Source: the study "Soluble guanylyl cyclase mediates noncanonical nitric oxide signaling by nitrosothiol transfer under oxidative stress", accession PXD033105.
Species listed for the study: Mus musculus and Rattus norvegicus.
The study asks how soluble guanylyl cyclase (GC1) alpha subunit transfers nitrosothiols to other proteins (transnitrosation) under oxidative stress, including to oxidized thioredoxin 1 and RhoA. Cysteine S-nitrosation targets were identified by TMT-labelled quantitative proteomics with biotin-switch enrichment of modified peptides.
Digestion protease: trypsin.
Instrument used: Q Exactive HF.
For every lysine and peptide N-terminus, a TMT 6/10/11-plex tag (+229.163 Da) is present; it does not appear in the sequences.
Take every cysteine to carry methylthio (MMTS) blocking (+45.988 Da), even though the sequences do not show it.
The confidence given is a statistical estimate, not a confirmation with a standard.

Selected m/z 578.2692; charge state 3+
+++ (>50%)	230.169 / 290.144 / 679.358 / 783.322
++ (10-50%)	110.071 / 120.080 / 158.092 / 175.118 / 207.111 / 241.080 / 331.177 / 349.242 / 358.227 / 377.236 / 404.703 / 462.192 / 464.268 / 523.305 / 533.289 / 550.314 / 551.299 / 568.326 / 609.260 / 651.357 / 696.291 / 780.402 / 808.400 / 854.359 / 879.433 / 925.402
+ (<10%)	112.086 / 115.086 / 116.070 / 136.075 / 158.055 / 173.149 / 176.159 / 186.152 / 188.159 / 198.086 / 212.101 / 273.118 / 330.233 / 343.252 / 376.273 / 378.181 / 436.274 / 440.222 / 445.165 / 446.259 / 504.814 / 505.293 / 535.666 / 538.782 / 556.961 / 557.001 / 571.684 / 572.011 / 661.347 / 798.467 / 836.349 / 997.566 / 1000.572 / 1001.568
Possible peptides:
- FSSQEAASSFGDDR (0.99)
Calculated monoisotopic mass: 1731.7903 Da
Mass error: -2.6 ppm
Observed mass: 1731.786 Da
Stretches of unproven order: G11-D12
Peaks accounted for: y1 = 175.118; y2 = 290.144; y4 = 462.192; y5 = 609.260; y6 = 696.291; y7 = 783.322; y8 = 854.359; y9 = 925.402; b1 = 377.236; b2 = 464.268; b3 = 551.299; b4 = 679.358; b5 = 808.400; b6 = 879.433; y1-NH3 = 158.092; y2-NH3 = 273.118; y4-NH3 = 445.165; y8-H2O = 836.349; b2-H2O = 446.259; b3-H2O = 533.289; b4-H2O = 661.347; a1 = 349.242; a2 = 436.274; a3 = 523.305; a5 = 780.402; imm. R-NH3 = 112.086; imm. F = 120.080; tag ion = 230.169